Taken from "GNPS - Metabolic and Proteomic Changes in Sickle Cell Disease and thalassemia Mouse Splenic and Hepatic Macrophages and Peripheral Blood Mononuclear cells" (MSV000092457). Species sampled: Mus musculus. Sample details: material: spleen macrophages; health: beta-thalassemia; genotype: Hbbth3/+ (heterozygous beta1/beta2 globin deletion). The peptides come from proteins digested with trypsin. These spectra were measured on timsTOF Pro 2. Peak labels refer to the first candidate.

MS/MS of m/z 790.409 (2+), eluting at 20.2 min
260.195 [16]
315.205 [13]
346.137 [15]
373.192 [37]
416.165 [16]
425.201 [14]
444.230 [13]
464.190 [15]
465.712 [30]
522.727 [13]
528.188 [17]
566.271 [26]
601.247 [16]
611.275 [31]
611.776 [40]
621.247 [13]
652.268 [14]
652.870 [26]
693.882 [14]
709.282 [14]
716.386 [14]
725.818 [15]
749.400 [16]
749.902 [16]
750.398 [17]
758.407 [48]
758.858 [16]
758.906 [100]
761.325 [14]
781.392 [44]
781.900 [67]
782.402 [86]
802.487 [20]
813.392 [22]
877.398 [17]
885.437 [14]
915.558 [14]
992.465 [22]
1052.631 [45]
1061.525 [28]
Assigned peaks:
260.195 → y2
802.487 → y7
915.558 → y8
1052.631 → y9
528.188 → b5
877.398 → b8
1061.525 → b10
611.275 → b11²⁺
464.190 → b5-CH4SO
601.247 → b6-CH4SO
465.712 → b9-H2O²⁺
758.407 → precursor-CH4SO²⁺
781.392 → precursor-H2O²⁺
781.900 → precursor-NH3²⁺
373.192 → int(LC(+57.02)V)
444.230 → int(VALC(+57.02))
611.776 → b11²⁺ M+1
782.402 → precursor-NH3²⁺ M+1
Best hit: EM(+15.99)GGHHIVALC(+57.02)VLK
Conf.: 0.99
Modifications: oxidation on M2 and carbamidomethylation on C11; Formula: C68H114N20O19S2; Calculated mass: 1578.8011 Da; Matched intensity: 57%; Bonds covered: 7 of 13; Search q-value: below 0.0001; Residues whose order the peaks leave open: E1-H5, A9-L10, L13-K14